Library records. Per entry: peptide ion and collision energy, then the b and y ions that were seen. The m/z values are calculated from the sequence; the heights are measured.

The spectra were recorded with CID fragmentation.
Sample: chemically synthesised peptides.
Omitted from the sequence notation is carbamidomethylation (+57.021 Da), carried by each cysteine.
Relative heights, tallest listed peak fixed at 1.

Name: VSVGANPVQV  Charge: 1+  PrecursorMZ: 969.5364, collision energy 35
442.2660;0.300 (y4)
528.2776;0.080 (b6)
556.3090;0.080 (y5)
625.3304;0.050 (b7)
684.3675;0.130 (y7)
724.3988;0.300 (b8)
783.4359;0.240 (y8)
852.4574;1.000 (b9)
870.4680;0.100 (y9)

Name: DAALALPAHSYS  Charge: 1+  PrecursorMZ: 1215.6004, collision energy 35
442.2296;0.030 (b5)
493.2041;0.110 (y4)
555.3137;0.040 (b6)
564.2413;0.020 (y5)
661.2940;1.000 (y6)
723.4036;0.020 (b8)
774.3781;0.220 (y7)
845.4152;0.090 (y8)
860.4625;0.270 (b9)
947.4945;0.350 (b10)
958.4993;0.060 (y9)
1029.5364;0.060 (y10)
1100.5735;0.190 (y11)
1110.5579;0.380 (b11)

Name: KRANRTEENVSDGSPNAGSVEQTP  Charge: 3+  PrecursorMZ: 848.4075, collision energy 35
599.8180;0.105 (b10²⁺)
700.8475;0.737 (b12²⁺)
727.4322;0.105 (b6)
729.3582;0.158 (b13²⁺)
772.8742;0.316 (b14²⁺)
878.4221;0.211 (b16²⁺)
913.9406;0.421 (b17²⁺)
942.4514;0.211 (b18²⁺)
985.9673;0.158 (b19²⁺)
999.4742;0.158 (y10)
1035.5016;0.895 (b20²⁺)
1037.4696;0.105 (y20²⁺)
1100.0228;0.948 (b21²⁺)
1143.5277;0.158 (y12)
1164.0521;1.000 (b22²⁺)
1214.5760;0.526 (b23²⁺)

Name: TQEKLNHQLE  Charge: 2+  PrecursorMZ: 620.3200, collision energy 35
230.1135;0.060 (b2)
261.1445;0.020 (y2)
359.1561;0.040 (b3)
389.2031;0.020 (y3)
426.2221;0.020 (b7²⁺)
487.2511;0.030 (b4)
490.2514;0.180 (b8²⁺)
505.7669;0.020 (y8²⁺)
526.2620;0.060 (y4)
546.7935;0.330 (b9²⁺)
569.7962;0.020 (y9²⁺)
600.3351;1.000 (b5)
640.3049;0.050 (y5)
714.3781;0.060 (b6)
753.3890;0.050 (y6)
851.4370;0.100 (b7)
881.4839;0.050 (y7)
979.4955;0.060 (b8)
1010.5266;0.100 (y8)

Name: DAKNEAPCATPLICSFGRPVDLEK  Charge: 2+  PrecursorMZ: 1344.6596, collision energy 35
389.2395;0.020 (y3)
429.2092;0.020 (b4)
504.2664;0.020 (y4)
558.2518;0.050 (b5)
629.2889;0.160 (b6)
700.3876;0.110 (y6)
726.3417;0.030 (b7)
771.3580;0.020 (b14²⁺)
815.9347;0.010 (y14²⁺)
856.4887;0.030 (y7)
886.3723;0.030 (b8)
913.5101;0.100 (y8)
957.4095;0.060 (b9)
981.9924;0.010 (y17²⁺)
994.9695;0.030 (b18²⁺)
1030.5188;0.210 (y18²⁺)
1043.4958;0.010 (b19²⁺)
1058.4572;0.170 (b10)
1060.5786;0.060 (y9)
1066.0374;0.180 (y19²⁺)
1093.0300;0.130 (b20²⁺)
1130.5587;0.090 (y20²⁺)
1147.6106;0.120 (y10)
1150.5436;0.840 (b21²⁺)
1187.5801;0.260 (y21²⁺)
1207.0856;0.030 (b22²⁺)
1251.6276;0.180 (y22²⁺)
1268.5940;0.050 (b12)
1271.6069;0.330 (b23²⁺)
1287.1461;1.000 (y23²⁺)
1307.6412;0.280 (y11)
1381.6780;0.060 (b13)
1420.7253;0.100 (y12)
1533.8093;0.020 (y13)
1541.7086;0.030 (b14)
1628.7407;0.020 (b15)
1630.8622;0.630 (y14)
1731.9098;0.180 (y15)
1775.8091;0.020 (b16)
1802.9469;0.070 (y16)
1962.9775;0.030 (y17)
1988.9316;0.080 (b18)

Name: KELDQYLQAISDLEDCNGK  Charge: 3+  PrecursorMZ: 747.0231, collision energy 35
243.6316;0.030 (b4²⁺)
258.1448;0.020 (b2)
318.1772;0.050 (y3)
361.6423;0.030 (y6²⁺)
371.2289;0.030 (b3)
389.1925;0.030 (b6²⁺)
418.1844;0.060 (y7²⁺)
445.7346;0.050 (b7²⁺)
475.6978;0.040 (y8²⁺)
478.2079;0.150 (y4)
486.2558;0.090 (b4)
509.7638;0.170 (b8²⁺)
519.2139;0.150 (y9²⁺)
545.2824;1.000 (b9²⁺)
575.7559;0.110 (y10²⁺)
593.2348;0.760 (y5)
601.8244;0.840 (b10²⁺)
611.2744;0.150 (y11²⁺)
614.3144;0.210 (b5)
645.3405;0.650 (b11²⁺)
675.3037;0.160 (y12²⁺)
702.8539;0.660 (b12²⁺)
722.2774;0.920 (y6)
731.8458;0.160 (y13²⁺)
759.3959;0.390 (b13²⁺)
777.3777;0.160 (b6)
813.3774;0.070 (y14²⁺)
823.9172;0.910 (b14²⁺)
835.3615;0.290 (y7)
877.4067;0.070 (y15²⁺)
881.4307;0.350 (b15²⁺)
890.4618;0.290 (b7)
934.9202;0.110 (y16²⁺)
950.3884;0.470 (y8)
961.4460;0.480 (b16²⁺)
991.4622;0.060 (y17²⁺)
1018.5204;0.500 (b8)
1037.4204;0.900 (y9)
1046.9783;0.110 (b18²⁺)
1055.9835;0.080 (y18²⁺)
1089.5575;0.490 (b9)
1150.5045;0.160 (y10)
1202.6416;0.280 (b10)
1221.5416;0.060 (y11)
1289.6736;0.010 (b11)
1349.6002;0.020 (y12)
1404.7006;0.050 (b12)

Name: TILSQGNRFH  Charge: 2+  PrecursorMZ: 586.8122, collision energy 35
215.1390;0.292 (b2)
303.1452;0.104 (y2)
328.2231;0.167 (b3)
379.6883;0.146 (y6²⁺)
415.2551;0.083 (b4)
423.2043;0.208 (y7²⁺)
435.7432;0.104 (b8²⁺)
459.2463;0.125 (y3)
479.7463;1.000 (y8²⁺)
509.2774;0.042 (b9²⁺)
536.2883;0.083 (y9²⁺)
543.3137;0.562 (b5)
573.2892;0.104 (y4)
630.3107;0.375 (y5)
758.3693;0.271 (y6)
845.4012;0.438 (y7)
870.4792;0.125 (b8)
958.4854;0.375 (y8)
1017.5476;0.542 (b9)

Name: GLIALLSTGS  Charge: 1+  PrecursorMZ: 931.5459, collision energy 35
284.1969;0.023 (b3)
355.2340;0.172 (b4)
464.2351;0.069 (y5)
468.3181;0.437 (b5)
577.3192;0.103 (y6)
581.4021;1.000 (b6)
648.3563;0.092 (y7)
668.4341;0.494 (b7)
761.4404;0.046 (y8)
769.4818;0.540 (b8)
826.5033;0.494 (b9)
874.5244;0.115 (y9)

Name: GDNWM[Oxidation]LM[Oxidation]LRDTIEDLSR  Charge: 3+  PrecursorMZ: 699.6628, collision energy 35
245.6346;0.013 (y4²⁺)
262.1510;0.025 (y2)
287.0986;0.038 (b3)
366.6980;0.025 (y6²⁺)
375.2350;0.127 (y3)
417.2218;0.025 (y7²⁺)
473.1779;0.127 (b4)
474.7353;0.025 (y8²⁺)
490.2620;0.127 (y4)
552.7858;0.443 (y9²⁺)
575.2626;0.139 (b9²⁺)
609.3279;0.430 (y10²⁺)
619.3046;0.658 (y5)
620.2133;0.304 (b5)
632.7761;0.152 (b10²⁺)
682.8456;0.835 (y11²⁺)
683.2999;0.684 (b11²⁺)
732.3887;0.380 (y6)
733.2974;0.190 (b6)
739.8420;0.899 (b12²⁺)
804.3633;0.127 (b13²⁺)
812.9053;1.000 (y13²⁺)
833.4363;0.114 (y7)
861.8767;0.038 (b14²⁺)
880.3328;0.063 (b7)
905.9449;0.519 (y14²⁺)
918.4188;0.076 (b15²⁺)
948.4633;0.177 (y8)
961.9348;0.025 (b16²⁺)
962.9664;0.177 (y15²⁺)
993.4169;0.051 (b8)